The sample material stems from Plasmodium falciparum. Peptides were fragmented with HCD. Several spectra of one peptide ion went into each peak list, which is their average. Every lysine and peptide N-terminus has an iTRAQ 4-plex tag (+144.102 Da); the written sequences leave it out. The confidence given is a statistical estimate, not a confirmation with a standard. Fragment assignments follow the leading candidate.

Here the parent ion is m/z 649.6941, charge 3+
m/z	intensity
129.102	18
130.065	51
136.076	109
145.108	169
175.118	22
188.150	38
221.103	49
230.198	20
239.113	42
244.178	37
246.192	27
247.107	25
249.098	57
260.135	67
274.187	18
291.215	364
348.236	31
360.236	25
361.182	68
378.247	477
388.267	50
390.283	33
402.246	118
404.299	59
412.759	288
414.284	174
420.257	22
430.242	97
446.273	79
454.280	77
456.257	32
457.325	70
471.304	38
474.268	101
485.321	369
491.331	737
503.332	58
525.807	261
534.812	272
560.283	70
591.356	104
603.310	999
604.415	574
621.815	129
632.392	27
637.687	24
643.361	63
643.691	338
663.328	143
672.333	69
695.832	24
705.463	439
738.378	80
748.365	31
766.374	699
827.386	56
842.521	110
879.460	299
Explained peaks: b4+ 603.310; y3+ 491.331; b5+ 766.374; y4+ 604.415; y2+ 378.247; y5+ 705.463; y1+ 291.215; parent-H2O+++ 643.691; b6+ 879.460; y6-H2O++ 412.759; y8++ 534.812; y8-H2O++ 525.807; tag ion 145.108; b10-H2O++ 663.328; b9++ 621.815; y6+ 842.521; Y immonium 136.076; y9++ 591.356; b3+ 474.268; a5+ 738.378; a3+ 446.273; b10++ 672.333; b2+ 361.182; b1+ 260.135; internal HT-H2O 221.103; internal HT 239.113; b3-H2O+ 456.257; b5-H2O+ 748.365; y2-H2O+ 360.236; y1-NH3+ 274.187
Peptide: DTLEYIPEHTILSK
Match probability: 99%
Modifications: only the fixed ones
Theoretical neutral mass: 1946.0604 Da
Residues the ladder does not order: P7-E8